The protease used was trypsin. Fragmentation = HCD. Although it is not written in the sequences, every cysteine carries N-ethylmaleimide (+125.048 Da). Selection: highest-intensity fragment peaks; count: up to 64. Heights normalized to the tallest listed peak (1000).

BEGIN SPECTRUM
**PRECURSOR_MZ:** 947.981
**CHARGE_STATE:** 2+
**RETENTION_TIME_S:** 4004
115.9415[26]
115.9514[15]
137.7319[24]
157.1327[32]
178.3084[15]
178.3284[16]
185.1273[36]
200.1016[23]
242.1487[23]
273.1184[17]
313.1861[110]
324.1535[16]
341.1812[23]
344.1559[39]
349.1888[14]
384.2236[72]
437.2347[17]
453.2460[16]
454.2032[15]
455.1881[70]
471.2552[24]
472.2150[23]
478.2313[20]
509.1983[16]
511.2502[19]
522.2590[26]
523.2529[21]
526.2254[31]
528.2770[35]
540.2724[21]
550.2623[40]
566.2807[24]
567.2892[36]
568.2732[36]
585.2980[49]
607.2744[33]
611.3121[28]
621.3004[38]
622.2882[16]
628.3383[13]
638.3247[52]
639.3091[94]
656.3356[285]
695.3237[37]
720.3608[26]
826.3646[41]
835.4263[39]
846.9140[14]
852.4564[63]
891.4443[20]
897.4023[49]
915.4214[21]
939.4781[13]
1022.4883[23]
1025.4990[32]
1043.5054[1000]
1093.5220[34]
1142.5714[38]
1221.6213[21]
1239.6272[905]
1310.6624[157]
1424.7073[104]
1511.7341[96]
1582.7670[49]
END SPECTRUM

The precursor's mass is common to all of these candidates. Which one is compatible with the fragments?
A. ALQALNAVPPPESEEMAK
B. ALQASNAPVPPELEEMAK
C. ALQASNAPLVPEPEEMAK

Answer: B
Matched b and y ions per candidate: 8 for A, 19 for B and 15 for C.

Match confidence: 99%
Ion assignments: 1043.5054: y9, 1239.6272: y11, 656.3356: b7, 1310.6624: y12, 313.1861: b3, 1424.7073: y13, 1511.7341: y14, 639.3091: b7-NH3, 384.2236: b4, 852.4564: b9, 638.3247: b7-H2O, 1582.7670: y15, 585.2980: b6, 835.4263: b9-NH3, 344.1559: int(ASNA), 1142.5714: y10, 695.3237: int(PPELEE), 568.2732: b6-NH3, 567.2892: b6-H2O, 185.1273: b2, 607.2744: y5, 157.1327: a2, 1025.4990: y9-H2O, 611.3121: y11-H2O^2, 522.2590: y9^2, 720.3608: y6, 471.2552: b5, 566.2807: int(PPELE), 242.1487: int(LQ), 200.1016: int(QA), 1221.6213: y11-H2O, 478.2313: y4, 273.1184: int(ASN), 453.2460: b5-H2O, 324.1535: int(PPE), 349.1888: y3, 846.9140: y16-H2O^2, 628.3383: a7